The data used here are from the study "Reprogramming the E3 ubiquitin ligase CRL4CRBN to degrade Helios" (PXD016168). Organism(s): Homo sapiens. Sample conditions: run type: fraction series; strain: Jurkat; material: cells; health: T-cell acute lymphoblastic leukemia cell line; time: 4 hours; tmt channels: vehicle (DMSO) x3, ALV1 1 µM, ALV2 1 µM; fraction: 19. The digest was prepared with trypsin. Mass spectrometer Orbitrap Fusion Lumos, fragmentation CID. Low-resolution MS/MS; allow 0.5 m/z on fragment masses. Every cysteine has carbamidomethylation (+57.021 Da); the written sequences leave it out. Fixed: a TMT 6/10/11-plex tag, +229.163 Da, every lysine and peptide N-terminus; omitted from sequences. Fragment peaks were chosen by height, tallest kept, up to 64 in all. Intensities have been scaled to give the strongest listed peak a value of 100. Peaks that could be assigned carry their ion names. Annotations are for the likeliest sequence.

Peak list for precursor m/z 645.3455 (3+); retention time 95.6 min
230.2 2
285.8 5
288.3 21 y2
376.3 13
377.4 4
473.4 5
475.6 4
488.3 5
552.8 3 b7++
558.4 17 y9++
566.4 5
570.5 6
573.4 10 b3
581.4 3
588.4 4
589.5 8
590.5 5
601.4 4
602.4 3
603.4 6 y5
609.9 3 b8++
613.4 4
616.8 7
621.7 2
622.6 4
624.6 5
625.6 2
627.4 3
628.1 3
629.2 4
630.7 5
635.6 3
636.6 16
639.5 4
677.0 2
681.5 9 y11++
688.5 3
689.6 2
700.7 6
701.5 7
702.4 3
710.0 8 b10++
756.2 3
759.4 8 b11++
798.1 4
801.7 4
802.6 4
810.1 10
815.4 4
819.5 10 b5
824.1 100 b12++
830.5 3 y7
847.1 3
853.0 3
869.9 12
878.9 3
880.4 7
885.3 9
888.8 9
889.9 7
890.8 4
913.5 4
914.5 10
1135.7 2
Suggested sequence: TLEMDRENLSVEIR - 99%
Mods: only the fixed ones
Formula: C78[13C]4H141N22[15N]O28S
Theoretical neutral mass: 1933.0142 Da
Share of listed intensity explained: 43%
Taxon: Homo sapiens
Neutral mass: 1933.015 Da
Order not fixed by the main ion series: T1-E3, M4-D5, R6-E7, I13-R14